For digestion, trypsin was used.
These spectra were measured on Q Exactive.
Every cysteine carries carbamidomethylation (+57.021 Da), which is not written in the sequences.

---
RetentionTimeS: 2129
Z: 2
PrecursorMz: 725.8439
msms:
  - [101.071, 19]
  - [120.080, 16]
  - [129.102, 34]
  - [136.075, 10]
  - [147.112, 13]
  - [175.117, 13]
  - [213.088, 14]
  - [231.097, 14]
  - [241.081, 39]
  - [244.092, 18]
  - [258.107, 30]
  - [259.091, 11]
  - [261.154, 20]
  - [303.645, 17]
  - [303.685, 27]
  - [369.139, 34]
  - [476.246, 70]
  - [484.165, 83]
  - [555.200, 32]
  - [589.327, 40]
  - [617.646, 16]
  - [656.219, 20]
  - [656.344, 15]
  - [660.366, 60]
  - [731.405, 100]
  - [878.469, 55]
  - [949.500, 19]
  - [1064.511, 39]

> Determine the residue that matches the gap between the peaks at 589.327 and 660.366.
The gap comes to 71.039. The residue that fits is alanine (A), residue mass 71.037.

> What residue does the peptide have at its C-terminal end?
That is lysine (K).

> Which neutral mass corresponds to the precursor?
Take the m/z, subtract 1.00728, multiply what remains by 2, and you get 1449.673 Da.

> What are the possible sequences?
EEQDAFAALSQNK, 99%

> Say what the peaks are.
- 147.112: y_1
- 261.154: y_2
- 476.246: y_4
- 589.327: y_5
- 660.366: y_6
- 731.405: y_7
- 878.469: y_8
- 949.500: y_9
- 259.091: b_2
- 129.102: y_1-H2O
- 241.081: b_2-H2O
- 369.139: b_3-H2O
- 484.165: b_4-H2O
- 555.200: b_5-H2O
- 231.097: a_2
- 244.092: internal-QD
- 258.107: internal-EQ
- 101.071: Imm-Q
- 120.080: Imm-F

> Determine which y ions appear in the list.
y1, y2, y4, y5, y6, y7, y8 and y9.

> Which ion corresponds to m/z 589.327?
m/z 589.327 corresponds to y_5, i.e. the last 5 residues (LSQNK), charge 1+.

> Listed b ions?
b2.